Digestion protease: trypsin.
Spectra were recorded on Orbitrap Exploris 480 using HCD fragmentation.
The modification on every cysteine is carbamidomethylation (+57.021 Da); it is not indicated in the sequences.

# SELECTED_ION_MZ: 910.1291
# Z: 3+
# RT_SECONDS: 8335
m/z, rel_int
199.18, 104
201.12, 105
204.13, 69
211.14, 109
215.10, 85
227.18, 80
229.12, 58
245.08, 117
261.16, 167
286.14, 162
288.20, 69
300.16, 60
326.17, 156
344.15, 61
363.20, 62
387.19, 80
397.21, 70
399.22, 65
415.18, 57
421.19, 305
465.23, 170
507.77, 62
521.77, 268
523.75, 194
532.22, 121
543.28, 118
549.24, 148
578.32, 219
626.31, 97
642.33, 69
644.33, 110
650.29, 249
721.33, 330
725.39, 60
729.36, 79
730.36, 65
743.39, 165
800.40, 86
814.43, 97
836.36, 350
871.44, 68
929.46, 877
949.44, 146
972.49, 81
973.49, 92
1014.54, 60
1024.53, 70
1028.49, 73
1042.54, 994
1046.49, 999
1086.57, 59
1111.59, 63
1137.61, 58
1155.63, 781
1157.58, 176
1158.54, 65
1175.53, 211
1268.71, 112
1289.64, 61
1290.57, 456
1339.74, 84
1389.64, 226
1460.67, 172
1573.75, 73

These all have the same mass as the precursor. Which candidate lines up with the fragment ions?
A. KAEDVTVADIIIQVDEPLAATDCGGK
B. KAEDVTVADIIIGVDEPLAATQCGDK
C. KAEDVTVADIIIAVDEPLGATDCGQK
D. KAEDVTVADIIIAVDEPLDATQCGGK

The answer is D, KAEDVTVADIIIAVDEPLDATQCGGK.

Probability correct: 99%
Assignments: internal II-CO 199.18; internal VT 201.12; y2 204.13; internal PL 211.14; internal DV 215.10; internal II 227.18; internal DI 229.12; internal ED 245.08; y3 261.16; internal VAD 286.14; internal ADI 300.16; internal PLD 326.17; internal EDV 344.15; b7-H2O++ 363.20; internal TVAD 387.19; internal VADI 399.22; internal AEDV 415.18; y4 421.19; b9++ 465.23; b10++ 521.77; y10++ 523.75; y5-NH3 532.22; b5 543.28; y5 549.24; b11++ 578.32; b6-H2O 626.31; b6 644.33; y6 650.29; y7 721.33; b7-H2O 725.39; b7 743.39; b8 814.43; y8 836.36; b9 929.46; y9 949.44; a10 1014.54; b10-H2O 1024.53; y10-H2O 1028.49; b10 1042.54; y10 1046.49; b11-H2O 1137.61; b11 1155.63; y11 1175.53; b12 1268.71; y12 1290.57; b13 1339.74; y13 1389.64; y14 1460.67; y15 1573.75